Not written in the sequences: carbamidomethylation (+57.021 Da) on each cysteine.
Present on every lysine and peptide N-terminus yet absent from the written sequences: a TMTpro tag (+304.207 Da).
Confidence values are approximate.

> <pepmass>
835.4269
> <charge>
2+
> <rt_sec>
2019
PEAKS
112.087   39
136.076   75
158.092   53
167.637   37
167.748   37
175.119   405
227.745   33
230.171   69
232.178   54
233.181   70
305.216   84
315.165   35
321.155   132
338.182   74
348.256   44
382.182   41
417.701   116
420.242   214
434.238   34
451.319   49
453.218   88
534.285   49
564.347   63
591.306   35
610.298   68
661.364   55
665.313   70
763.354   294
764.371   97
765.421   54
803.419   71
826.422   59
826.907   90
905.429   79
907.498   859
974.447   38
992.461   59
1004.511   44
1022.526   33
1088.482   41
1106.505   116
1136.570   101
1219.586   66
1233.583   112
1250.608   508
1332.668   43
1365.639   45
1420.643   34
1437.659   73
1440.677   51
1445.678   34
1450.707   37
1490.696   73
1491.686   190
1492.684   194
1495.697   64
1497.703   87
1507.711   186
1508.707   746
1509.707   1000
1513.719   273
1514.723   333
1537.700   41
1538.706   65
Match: DNGGDAASNLLYR 99%
Molecular formula: C64[13C]7H113N19[15N]2O25
Cleavages seen: 11 of 12
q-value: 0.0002
Taxon: Homo sapiens
Precursor neutral mass: 1668.839 Da
Peak labels: 175.119 (y1); 338.182 (y2); 564.347 (y4); 765.421 (y6); 907.498 (y8); 1022.526 (y9); 1136.570 (y11); 1250.608 (y12); 420.242 (b1); 534.285 (b2); 591.306 (b3); 763.354 (b5); 905.429 (b7); 992.461 (b8); 1106.505 (b9); 1219.586 (b10); 1332.668 (b11); 158.092 (y1-NH3); 321.155 (y2-NH3); 434.238 (y3-NH3); 661.364 (y5-NH3); 1004.511 (y9-H2O); 1233.583 (y12-NH3); 974.447 (b8-H2O); 1088.482 (b9-H2O); 826.422 (p-H2O²⁺); 826.907 (p-NH3²⁺); 315.165 (internal-SNL); 112.087 (Imm-R-NH3); 136.076 (Imm-Y); 305.216 (cleaved tag)

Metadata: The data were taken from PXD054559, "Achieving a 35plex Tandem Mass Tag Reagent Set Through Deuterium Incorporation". Derived from Homo sapiens. The sample: material: cells. The peptides result from digestion with trypsin. Fragmentation method: HCD.